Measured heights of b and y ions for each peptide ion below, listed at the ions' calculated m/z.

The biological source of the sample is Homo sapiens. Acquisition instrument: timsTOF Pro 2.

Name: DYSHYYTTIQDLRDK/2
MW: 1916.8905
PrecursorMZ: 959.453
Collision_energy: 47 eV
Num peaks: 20
279.10 49 b2
418.24 57 y3
503.19 99 b4
531.32 100 y4
646.35 53 y5
666.25 76 b5
774.41 83 y6
829.32 45 b6
887.49 45 y7
930.36 49 b7
988.54 41 y8
1031.41 22 b8
1089.59 47 y9
1144.49 22 b9
1252.65 66 y10
1272.55 30 b10
1387.58 29 b11
1415.72 32 y11
1500.66 24 b12
1552.78 12 y12

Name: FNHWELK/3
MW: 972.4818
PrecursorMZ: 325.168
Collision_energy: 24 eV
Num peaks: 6
260.20 51 y2
389.24 65 y3
399.18 66 b3
575.32 100 y4
712.38 38 y5
714.30 40 b5

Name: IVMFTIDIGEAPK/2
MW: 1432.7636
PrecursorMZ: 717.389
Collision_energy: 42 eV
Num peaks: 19
213.16 48 b2
244.17 25 y2
315.20 18 y3
344.20 17 b3
444.25 20 y4
491.27 28 b4
501.27 45 y5
592.32 12 b5
614.35 46 y6
705.40 22 b6
729.38 41 y7
820.43 11 b7
842.46 86 y8
933.51 6 b8
943.51 100 y9
990.53 6 b9
1090.58 79 y10
1221.62 42 y11
1320.69 8 y12

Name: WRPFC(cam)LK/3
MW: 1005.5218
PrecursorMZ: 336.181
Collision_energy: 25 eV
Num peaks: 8
260.20 73 y2
410.73 100 y6^2+
420.23 73 y3
440.24 99 b3
567.30 37 y4
587.31 32 b4
664.35 50 y5
747.34 38 b5

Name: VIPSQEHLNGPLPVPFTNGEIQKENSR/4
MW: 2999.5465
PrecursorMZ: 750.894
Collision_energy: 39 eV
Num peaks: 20
437.74 72 y7^2+
505.24 33 y4
530.77 72 y9^2+
586.81 65 b11^2+
633.33 53 y5
638.32 63 y11^2+
741.41 7 b14^2+
760.38 56 y13^2+
761.39 100 y6
858.44 59 y15^2+
874.47 37 y7
1003.52 64 y8
1018.53 19 b9
1060.54 34 y9
1075.55 39 b10
1120.59 29 b21^2+
1174.58 33 y10
1275.63 60 y11
1422.70 55 y12
1519.75 21 y13

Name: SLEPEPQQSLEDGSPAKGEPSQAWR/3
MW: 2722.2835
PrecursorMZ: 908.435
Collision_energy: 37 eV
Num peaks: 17
201.12 84 b2
330.17 61 b3
432.24 45 y3
556.26 69 b5
613.82 81 y11^2+
743.36 67 y14^2+
744.38 56 y6
864.42 53 y16^2+
907.94 42 y17^2+
909.43 91 b8
930.44 51 y8
971.97 36 y18^2+
1058.54 49 y9
1084.52 100 y20^2+
1149.04 52 y21^2+
1197.57 41 y22^2+
1262.09 51 y23^2+

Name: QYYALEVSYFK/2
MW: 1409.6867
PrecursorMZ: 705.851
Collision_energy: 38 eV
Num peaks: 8
455.19 75 b3
526.23 100 b4
544.28 11 y4
643.34 34 y5
772.39 30 y6
867.42 47 b7
885.47 61 y7
1119.57 89 y9

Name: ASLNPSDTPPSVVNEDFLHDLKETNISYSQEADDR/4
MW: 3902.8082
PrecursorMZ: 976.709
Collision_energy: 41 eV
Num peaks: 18
290.15 43 y2
386.20 100 b4
476.21 50 y4
483.26 41 b5
492.21 35 y8^2+
570.29 26 b6
685.32 36 b7
733.31 37 y6
786.36 27 b8
820.34 41 y7
884.92 41 y15^2+
942.43 66 y16^2+
983.41 28 y8
1070.44 57 y9
1141.04 31 y19^2+
1320.10 16 y22^2+
1462.68 5 y25^2+
1511.21 34 y26^2+

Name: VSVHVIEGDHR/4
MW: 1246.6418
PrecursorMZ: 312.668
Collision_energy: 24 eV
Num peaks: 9
312.18 64 y2
382.72 11 b7^2+
423.24 34 b4
427.20 51 y3
484.23 100 y4
613.27 39 y5
726.35 89 y6
825.42 19 y7
962.48 28 y8